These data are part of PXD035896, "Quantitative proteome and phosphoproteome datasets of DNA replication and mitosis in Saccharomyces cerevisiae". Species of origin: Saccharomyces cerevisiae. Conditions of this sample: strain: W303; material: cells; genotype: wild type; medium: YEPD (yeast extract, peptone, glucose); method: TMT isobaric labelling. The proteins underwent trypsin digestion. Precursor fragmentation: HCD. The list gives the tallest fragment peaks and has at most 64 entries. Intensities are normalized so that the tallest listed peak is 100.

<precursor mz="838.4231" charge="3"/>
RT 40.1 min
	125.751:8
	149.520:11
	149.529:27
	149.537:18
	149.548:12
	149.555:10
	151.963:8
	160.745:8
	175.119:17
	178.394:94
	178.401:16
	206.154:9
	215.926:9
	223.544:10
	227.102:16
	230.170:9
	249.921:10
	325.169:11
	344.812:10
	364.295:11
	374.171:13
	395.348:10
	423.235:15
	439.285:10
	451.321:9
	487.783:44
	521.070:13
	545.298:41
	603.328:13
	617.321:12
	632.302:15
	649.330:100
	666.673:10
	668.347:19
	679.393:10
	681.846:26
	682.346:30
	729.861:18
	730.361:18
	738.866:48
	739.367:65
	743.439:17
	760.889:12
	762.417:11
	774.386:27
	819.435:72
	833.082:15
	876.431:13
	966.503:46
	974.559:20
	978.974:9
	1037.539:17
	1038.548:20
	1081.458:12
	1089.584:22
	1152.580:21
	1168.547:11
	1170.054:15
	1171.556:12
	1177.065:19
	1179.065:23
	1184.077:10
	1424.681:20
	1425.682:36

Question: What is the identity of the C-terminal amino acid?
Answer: R (arginine).

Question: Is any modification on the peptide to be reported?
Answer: Yes. Reportable: a TMTpro tag on the N-terminus.

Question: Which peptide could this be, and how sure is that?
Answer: (+304.21)-REAVVDDGSENAFGIPEFTR - confident, 99%

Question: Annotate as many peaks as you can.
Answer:
* 175.119 = y1
* 227.102 = internal-PE
* 325.169 = y5(2+)
* 374.171 = internal-PEF
* 423.235 = y3
* 487.783 = b6(2+)
* 545.298 = b7(2+)
* 617.321 = b9(2+)
* 632.302 = y5-17
* 649.330 = y5
* 681.846 = b10(2+)
* 682.346 = b10(2+) iso1
* 729.861 = b11-18(2+)
* 730.361 = b11-18(2+) iso1
* 738.866 = b11(2+)
* 739.367 = b11(2+) iso1
* 743.439 = b4-17
* 762.417 = y6
* 774.386 = b12(2+)
* 819.435 = y7
* 876.431 = b14(2+)
* 966.503 = y8
* 974.559 = b6
* 1037.539 = y9
* 1038.548 = y9 iso1
* 1089.584 = b7
* 1424.681 = y13

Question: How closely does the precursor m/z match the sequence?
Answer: By calculation the m/z is 838.4246, which means an error of -1.7 ppm.

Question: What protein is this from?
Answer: SAGA complex/transcription factor TFIID complex subunit TAF10 (TAF10, Q12030), residues 50 to 69.

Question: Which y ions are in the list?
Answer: y1, y3, y5, y6, y7, y8, y9 and y13.